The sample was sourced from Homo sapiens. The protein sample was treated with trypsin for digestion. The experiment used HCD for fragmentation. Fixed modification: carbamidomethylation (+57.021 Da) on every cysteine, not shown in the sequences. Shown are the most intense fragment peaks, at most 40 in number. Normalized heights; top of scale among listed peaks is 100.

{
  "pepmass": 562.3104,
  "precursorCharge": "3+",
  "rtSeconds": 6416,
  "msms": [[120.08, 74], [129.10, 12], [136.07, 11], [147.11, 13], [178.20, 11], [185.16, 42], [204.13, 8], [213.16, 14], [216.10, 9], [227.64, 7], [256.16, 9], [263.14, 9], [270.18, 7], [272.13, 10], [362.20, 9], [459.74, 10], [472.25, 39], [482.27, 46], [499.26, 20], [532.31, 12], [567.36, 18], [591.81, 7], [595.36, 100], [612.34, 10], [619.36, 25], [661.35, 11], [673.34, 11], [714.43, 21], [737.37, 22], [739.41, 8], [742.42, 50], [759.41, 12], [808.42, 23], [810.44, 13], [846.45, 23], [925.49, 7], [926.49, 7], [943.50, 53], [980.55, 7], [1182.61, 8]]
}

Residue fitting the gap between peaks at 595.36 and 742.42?
The gap is 147.06, which matches phenylalanine (F), residue mass 147.07.

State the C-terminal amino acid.
K = lysine.

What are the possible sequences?
RDPILFPSFIHSQK, probability 99%

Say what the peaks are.
y_1 147.11
y_3 362.20
y_4 499.26
y_5 612.34
y_6 759.41
y_7 846.45
y_8 943.50
y_8(2+) 472.25
b_2 272.13
b_4 482.27
b_5 595.36
b_6 742.42
y_1-18 129.10
y_8-18 925.49
a_5 567.36
a_6 714.43
int. SQ 216.10
immonium F 120.08
y_8-18 13C 926.49

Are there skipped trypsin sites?
Cleavage did not occur after R1; the total is 1.